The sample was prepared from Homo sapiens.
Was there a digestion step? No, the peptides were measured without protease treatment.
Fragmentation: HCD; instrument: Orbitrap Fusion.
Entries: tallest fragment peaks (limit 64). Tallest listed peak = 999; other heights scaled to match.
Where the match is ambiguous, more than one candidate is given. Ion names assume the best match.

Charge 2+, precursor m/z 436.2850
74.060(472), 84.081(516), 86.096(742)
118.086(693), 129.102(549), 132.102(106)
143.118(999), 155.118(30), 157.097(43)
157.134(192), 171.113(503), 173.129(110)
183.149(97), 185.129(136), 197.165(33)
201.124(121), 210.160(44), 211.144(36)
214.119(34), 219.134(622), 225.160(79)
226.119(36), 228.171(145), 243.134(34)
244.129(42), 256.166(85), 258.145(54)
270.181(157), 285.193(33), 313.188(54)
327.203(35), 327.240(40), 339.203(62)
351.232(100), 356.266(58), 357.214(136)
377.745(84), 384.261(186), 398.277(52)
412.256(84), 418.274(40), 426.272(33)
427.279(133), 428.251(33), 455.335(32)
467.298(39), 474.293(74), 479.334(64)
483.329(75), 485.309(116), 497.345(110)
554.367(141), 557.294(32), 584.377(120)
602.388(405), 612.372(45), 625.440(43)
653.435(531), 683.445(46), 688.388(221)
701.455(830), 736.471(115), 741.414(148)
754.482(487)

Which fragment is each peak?
74.060 -> Imm-T; 84.081 -> Imm-K-NH3; 86.096 -> Imm-L/I; 118.086 -> y1; 129.102 -> int. VG-CO; 143.118 -> a2; 157.097 -> int. VG; 171.113 -> b2; 201.124 -> y2-H2O; 219.134 -> y2; 228.171 -> int. VK; 256.166 -> int. VGV; 258.145 -> int. GVT; 270.181 -> b3; 285.193 -> int. KVG; 327.240 -> int. VKV; 351.232 -> y7^2; 357.214 -> y4-H2O; 377.745 -> b8^2; 384.261 -> int. VKVG; 398.277 -> b4; 427.279 -> p-H2O^2; 474.293 -> y5; 479.334 -> b5-H2O; 497.345 -> b5; 554.367 -> b6; 584.377 -> y6-H2O; 602.388 -> y6; 625.440 -> a7; 653.435 -> b7; 683.445 -> y7-H2O; 701.455 -> y7; 736.471 -> b8-H2O; 754.482 -> b8

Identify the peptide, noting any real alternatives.
GLVKVGVTV
Assignment confidence: confident
Other candidates: none

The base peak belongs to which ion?
Peak at m/z 143.118, assigned a2: the first 2 residues (GL), charge 1+, minus CO.

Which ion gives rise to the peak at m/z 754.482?
It is b8 at m/z 754.482: the first 8 residues (GLVKVGVT), charge 1+.

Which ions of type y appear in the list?
y1, y2, y5, y6 and y7.